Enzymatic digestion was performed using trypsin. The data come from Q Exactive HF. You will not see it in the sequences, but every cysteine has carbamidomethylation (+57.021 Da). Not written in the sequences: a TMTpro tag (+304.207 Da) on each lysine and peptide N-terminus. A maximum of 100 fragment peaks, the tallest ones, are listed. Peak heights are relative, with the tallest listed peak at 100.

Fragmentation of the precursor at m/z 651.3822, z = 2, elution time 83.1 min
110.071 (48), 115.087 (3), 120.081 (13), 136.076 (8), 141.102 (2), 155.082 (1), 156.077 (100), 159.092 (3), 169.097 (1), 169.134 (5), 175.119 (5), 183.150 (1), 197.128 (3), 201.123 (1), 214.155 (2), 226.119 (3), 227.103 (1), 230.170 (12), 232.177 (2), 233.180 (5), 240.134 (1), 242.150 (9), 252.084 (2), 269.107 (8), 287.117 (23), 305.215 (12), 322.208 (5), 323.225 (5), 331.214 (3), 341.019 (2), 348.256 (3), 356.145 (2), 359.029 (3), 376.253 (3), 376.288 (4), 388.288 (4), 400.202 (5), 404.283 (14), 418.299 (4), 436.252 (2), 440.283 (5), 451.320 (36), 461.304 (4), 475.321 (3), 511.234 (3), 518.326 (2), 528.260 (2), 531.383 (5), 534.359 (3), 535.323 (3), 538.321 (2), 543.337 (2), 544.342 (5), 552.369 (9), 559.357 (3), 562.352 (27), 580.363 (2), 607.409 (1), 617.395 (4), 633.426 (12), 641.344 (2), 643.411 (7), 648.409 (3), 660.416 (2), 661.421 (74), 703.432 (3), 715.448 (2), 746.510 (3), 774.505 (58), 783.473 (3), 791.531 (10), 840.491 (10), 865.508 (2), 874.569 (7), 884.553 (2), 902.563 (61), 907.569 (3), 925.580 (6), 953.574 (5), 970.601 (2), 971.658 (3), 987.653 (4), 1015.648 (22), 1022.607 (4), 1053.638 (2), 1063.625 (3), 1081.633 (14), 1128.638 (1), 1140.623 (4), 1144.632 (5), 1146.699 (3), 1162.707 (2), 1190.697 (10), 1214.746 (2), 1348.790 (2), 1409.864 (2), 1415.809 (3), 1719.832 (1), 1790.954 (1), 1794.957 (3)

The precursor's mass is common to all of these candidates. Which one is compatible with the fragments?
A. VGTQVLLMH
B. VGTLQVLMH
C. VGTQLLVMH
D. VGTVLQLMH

Chosen: D (VGTVLQLMH). The b and y ion matches total 9 for A, 9 for B, 7 for C and 13 for D.

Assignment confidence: 99%
Assigned peaks: 110.071 -> imm. H, 156.077 -> y1, 201.123 -> internal-TV, 214.155 -> internal-LQ-CO, 242.150 -> internal-LQ, 269.107 -> y2-H2O, 287.117 -> y2, 305.215 -> whole tag, 376.288 -> a1, 400.202 -> y3, 404.283 -> b1, 461.304 -> b2, 511.234 -> y4-NH3, 528.260 -> y4, 534.359 -> a3, 544.342 -> b3-H2O, 562.352 -> b3, 633.426 -> a4, 641.344 -> y5, 643.411 -> b4-H2O, 661.421 -> b4, 746.510 -> a5, 774.505 -> b5, 874.569 -> a6, 884.553 -> b6-H2O, 902.563 -> b6, 987.653 -> a7, 1015.648 -> b7, 1146.699 -> b8